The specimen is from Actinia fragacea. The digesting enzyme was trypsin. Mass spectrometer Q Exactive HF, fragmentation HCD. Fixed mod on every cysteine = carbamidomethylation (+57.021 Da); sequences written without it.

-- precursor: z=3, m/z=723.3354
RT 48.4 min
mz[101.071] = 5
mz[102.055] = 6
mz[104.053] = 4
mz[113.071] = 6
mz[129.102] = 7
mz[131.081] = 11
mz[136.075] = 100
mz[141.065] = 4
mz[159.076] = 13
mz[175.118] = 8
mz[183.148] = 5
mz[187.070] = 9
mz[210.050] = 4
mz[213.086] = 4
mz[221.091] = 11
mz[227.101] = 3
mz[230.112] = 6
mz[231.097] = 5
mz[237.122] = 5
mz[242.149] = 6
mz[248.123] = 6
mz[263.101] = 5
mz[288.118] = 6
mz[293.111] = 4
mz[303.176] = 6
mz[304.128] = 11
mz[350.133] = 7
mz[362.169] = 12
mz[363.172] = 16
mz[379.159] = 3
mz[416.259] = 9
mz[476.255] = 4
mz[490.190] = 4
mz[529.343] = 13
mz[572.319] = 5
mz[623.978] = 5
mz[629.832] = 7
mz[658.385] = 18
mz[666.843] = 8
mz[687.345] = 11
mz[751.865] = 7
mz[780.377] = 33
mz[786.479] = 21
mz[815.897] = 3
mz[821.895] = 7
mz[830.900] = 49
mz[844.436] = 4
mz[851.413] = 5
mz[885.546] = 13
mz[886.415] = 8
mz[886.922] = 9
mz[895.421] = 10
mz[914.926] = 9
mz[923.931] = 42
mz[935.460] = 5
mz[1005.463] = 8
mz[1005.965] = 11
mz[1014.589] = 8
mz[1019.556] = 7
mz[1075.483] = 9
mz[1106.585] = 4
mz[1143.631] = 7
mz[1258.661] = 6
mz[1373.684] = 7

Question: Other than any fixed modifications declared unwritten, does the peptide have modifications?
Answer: No, nothing to report.

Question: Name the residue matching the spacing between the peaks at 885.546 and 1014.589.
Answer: Difference 129.043, in line with glutamate (E) (residue mass 129.043).

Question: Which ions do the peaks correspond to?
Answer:
136.08: immonium Y
830.90: y14++
923.93: y16++
780.38: y13++
786.48: y6
658.39: y5
529.34: y4
159.08: b2
885.55: y7
131.08: a2
221.09: YG internal
687.35: y11++
304.13: b3-H2O
1005.97: y17++ isotope
895.42: y15++
886.92: y15-H2O++ isotope
416.26: y3
187.07: GE internal
914.93: y16-H2O++
1014.59: y8
175.12: y1
886.42: y15-H2O++
1005.46: y17++
1373.68: y11
350.13: YGE internal
821.90: y14-H2O++
629.83: y10++
1143.63: y9
751.87: y12++
303.18: y2
102.06: immonium E
1258.66: y10
242.15: LQ internal
288.12: GET internal
231.10: ET internal
101.07: immonium Q
572.32: y9++
213.09: ET-H2O internal
490.19: b5-H2O
141.07: b2-H2O
379.16: b4

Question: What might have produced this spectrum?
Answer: GTYGETGEDDEEVKELLQR (confident, 99%)

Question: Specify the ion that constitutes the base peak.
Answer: The annotation at m/z 136.075 is immonium Y, which stands for the immonium ion of tyrosine.

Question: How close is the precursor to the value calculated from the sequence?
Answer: The error is -3.4 ppm relative to the theoretical m/z of 723.3378.